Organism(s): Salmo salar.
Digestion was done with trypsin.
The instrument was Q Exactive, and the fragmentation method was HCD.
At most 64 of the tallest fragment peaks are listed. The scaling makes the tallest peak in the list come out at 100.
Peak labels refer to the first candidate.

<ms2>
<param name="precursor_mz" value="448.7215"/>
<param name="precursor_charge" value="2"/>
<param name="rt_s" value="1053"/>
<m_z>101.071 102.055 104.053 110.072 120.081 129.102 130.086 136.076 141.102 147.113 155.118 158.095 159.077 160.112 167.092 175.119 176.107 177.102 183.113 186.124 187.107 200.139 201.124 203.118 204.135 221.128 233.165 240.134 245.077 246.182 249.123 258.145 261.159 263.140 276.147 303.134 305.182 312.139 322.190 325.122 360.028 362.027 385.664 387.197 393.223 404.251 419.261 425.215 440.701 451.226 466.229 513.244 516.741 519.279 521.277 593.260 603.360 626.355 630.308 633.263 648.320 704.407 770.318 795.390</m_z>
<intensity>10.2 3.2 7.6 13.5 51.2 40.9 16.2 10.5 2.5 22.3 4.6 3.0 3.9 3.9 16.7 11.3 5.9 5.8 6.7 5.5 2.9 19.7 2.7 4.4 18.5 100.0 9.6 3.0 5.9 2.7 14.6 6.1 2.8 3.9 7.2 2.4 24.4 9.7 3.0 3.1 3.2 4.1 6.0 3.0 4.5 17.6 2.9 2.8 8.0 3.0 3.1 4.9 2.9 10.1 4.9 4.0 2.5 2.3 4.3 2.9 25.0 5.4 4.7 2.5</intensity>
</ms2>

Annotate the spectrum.
102.055 = imm(E), 120.081 = imm(F), 129.102 = y1-H2O+, 130.086 = y1-NH3+, 147.113 = y1+, 159.077 = internal-TG, 183.113 = internal-VT-H2O, 186.124 = y2-H2O+, 187.107 = y2-NH3+, 201.124 = internal-VT, 204.135 = y2+, 221.128 = a2+, 240.134 = internal-VTG-H2O, 245.077 = internal-ED, 249.123 = b2+, 258.145 = internal-VTG, 305.182 = y3+, 404.251 = y4+, 519.279 = y5+, 630.308 = y6-H2O+, 648.320 = y6+, 795.390 = y7+

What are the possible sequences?
TFEDVTGK [0.99]